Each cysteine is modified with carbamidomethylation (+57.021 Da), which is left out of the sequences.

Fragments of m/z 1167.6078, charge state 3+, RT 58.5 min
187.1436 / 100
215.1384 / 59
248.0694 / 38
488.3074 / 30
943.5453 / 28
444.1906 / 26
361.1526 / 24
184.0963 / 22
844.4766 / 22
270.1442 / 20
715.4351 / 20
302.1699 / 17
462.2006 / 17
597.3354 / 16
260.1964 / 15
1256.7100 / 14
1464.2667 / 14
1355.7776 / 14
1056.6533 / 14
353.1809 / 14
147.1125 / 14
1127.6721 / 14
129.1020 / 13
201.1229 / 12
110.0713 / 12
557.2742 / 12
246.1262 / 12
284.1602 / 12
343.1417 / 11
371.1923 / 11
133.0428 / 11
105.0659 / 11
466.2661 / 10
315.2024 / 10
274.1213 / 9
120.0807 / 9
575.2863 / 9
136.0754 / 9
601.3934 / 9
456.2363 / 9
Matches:
1. TLSCLSTSTDAASVVHSTDLVVEAIVENLK(+100.02)LK (probable, 90%)
Modifications: succinylation on K30
Calculated mass: 3499.7967 Da
Precursor mass error: +1.4 ppm
Bonds covered: 14 of 31
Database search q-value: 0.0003
Protein: Hydroxyacyl-coenzyme A dehydrogenase, mitochondrial (Hadh, Q61425)
Observed mass: 3499.802 Da
Stretches of unproven order: T1-L2, S6-V21, A24-I25
Fragment annotation:
187.1436,a2
215.1384,b2
248.0694,int. SC
488.3074,y3
943.5453,y7
444.1906,b4-H2O
361.1526,int. LSC
844.4766,y6
715.4351,y5
302.1699,b3
462.2006,b4
260.1964,y2
1256.7100,y10
1355.7776,y11
147.1125,y1
1127.6721,y9
129.1020,y1-H2O
201.1229,int. LS
110.0713,imm(H)
557.2742,b5-H2O
246.1262,int. CL-CO
284.1602,b3-H2O
343.1417,int. LSC-H2O
133.0428,imm(C(cam))
274.1213,int. CL
575.2863,b5
601.3934,y4

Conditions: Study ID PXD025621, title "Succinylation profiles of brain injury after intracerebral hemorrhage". Sample source (organism): Mus musculus. Conditions of this sample: strain: C57BL/6; material: brain tissue; treatment: sham (saline injection); time: 3 days after surgery; extract: succinyllysine-enriched peptides. Protease: trypsin. Fragment spectra were generated by HCD and measured on Q Exactive HF.